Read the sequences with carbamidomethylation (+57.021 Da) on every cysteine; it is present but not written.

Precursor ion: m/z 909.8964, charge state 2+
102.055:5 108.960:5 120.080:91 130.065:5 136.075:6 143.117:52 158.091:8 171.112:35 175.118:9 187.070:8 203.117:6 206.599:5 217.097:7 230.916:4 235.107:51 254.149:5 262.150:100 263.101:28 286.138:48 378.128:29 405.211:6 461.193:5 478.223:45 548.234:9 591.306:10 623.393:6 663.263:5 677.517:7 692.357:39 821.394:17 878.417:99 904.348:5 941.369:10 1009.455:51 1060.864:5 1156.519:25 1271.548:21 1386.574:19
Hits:
  GLDFDDFMGETITDSR, probability 0.99
Molecular formula: C77H115N19O30S | Theoretical neutral mass: 1817.7778 Da | Matched intensity: 92% | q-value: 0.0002
Peak assignments:
262.150	y2+
878.417	y8+
120.080	imm(F)
143.117	a2+
1009.455	y9+
235.107	DF-CO internal
286.138	b3+
478.223	y4+
692.357	y6+
171.112	b2+
378.128	DFD internal
263.101	DF internal
1156.519	y10+
1271.548	y11+
1386.574	y12+
821.394	y7+
591.306	y5+
941.369	b8+
175.118	y1+
548.234	b5+
187.070	GE internal
158.091	y1-NH3+
461.193	y4-NH3+
663.263	b6+
102.055	imm(E)

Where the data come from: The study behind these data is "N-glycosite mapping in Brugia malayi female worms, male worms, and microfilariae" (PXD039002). Sample origin: Brugia malayi. Experimental condition: material: whole worms; time: adult female; treatment: PNGase F deglycosylation in 18O water; extract: total tryptic peptides (no enrichment). Protease for the digest: trypsin. The instrument was Q Exactive, and the fragmentation method was HCD.